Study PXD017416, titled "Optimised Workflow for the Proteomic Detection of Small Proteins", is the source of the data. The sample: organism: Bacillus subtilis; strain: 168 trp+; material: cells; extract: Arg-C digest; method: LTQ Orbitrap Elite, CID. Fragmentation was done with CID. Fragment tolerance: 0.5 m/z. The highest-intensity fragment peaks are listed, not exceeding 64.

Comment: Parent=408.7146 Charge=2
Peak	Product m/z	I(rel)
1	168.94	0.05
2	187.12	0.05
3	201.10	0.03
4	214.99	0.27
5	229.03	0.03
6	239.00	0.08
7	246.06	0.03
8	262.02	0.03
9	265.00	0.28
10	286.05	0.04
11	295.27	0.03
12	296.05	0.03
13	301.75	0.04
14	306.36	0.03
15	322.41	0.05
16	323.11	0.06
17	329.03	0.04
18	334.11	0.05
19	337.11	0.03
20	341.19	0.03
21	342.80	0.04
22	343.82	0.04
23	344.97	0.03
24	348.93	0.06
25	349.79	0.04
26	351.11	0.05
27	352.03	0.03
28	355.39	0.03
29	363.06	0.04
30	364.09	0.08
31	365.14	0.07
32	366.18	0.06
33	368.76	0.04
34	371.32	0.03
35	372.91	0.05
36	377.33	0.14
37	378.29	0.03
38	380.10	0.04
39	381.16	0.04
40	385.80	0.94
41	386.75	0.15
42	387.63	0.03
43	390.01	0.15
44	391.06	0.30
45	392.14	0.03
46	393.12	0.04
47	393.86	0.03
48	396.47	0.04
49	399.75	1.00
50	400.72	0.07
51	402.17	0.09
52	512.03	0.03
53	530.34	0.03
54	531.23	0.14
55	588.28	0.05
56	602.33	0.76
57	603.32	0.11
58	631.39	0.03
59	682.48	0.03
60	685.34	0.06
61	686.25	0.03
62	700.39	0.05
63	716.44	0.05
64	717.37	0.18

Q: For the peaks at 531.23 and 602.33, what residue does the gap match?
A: gap=71.10; residue=alanine (A); residue mass=71.04

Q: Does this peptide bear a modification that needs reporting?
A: No, nothing to report.

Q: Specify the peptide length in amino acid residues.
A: The peptide has 7 residues.

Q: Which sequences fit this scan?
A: VDAERNL
Assignment confidence: almost certain, 99%

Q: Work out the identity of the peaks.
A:
a2: 187.12
b2: 214.99
y2: 246.06
prec-H2O++: 399.75
y3: 402.17
y4: 531.23
y5: 602.33
y5 13C: 603.32
b6: 685.34
b6 13C: 686.25
y6: 717.37

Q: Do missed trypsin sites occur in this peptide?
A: Missed after R5; count 1.